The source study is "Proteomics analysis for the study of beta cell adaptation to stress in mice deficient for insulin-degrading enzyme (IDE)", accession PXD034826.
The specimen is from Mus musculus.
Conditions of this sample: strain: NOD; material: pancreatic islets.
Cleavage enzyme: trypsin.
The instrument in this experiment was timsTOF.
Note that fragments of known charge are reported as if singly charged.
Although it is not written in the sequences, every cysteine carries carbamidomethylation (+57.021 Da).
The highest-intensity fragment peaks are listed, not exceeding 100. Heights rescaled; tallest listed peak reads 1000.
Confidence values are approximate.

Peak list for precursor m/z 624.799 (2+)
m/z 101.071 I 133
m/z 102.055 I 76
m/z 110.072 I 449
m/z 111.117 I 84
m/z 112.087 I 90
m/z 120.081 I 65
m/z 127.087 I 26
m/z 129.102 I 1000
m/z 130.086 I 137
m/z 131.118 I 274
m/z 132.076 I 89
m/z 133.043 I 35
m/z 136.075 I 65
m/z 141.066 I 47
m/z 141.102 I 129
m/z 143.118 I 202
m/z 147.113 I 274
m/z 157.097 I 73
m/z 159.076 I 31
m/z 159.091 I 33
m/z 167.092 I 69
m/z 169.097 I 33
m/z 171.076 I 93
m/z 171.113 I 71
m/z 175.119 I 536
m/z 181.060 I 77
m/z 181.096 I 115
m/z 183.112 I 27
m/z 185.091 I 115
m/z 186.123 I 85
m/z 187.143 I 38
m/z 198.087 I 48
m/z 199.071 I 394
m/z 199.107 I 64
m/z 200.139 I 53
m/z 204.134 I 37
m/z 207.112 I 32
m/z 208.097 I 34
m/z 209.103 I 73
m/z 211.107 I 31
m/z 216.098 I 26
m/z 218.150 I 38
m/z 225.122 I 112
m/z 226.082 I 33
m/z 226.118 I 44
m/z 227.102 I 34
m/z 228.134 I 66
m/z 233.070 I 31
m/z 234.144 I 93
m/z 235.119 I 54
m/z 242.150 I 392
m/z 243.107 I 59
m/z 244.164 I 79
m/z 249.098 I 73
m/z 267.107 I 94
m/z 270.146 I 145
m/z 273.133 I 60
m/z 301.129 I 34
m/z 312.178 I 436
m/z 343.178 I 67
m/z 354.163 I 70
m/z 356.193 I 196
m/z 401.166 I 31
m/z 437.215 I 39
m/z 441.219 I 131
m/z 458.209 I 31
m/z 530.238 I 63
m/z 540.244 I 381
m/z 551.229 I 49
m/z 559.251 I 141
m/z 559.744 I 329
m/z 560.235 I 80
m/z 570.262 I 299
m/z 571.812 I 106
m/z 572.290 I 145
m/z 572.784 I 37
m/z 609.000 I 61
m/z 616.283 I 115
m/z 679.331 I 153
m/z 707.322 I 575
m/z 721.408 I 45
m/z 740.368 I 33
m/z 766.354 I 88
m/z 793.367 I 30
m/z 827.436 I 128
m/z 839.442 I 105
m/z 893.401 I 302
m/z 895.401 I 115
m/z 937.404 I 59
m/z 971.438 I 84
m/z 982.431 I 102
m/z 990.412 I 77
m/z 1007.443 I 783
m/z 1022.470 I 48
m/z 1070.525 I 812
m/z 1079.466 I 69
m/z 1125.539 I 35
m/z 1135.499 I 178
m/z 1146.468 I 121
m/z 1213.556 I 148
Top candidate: IQNWHEEHR, probability 99%
PTMs: none | Chemical formula: C54H77N19O16 | Calculated monoisotopic mass: 1247.5796 Da | Intensity explained: 41% | Cleavages seen: 8 of 8 | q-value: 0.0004 | Observed mass: 1247.583 Da | Order not shown by the fragments: none
Peaks accounted for: 101.071 [imm Q], 102.055 [imm E], 110.072 [imm H], 112.087 [imm R-NH3], 159.091 [imm W], 175.119 [y1], 225.122 [b2-NH3], 242.150 [b2], 312.178 [y2], 354.163 [y5²⁺], 356.193 [b3], 441.219 [y3], 559.251 [y8-H2O²⁺], 559.744 [y8-NH3²⁺], 570.262 [y4], 616.283 [precursor-NH3²⁺], 679.331 [b5], 707.322 [y5], 893.401 [y6], 990.412 [y7-NH3], 1007.443 [y7], 1135.499 [y8]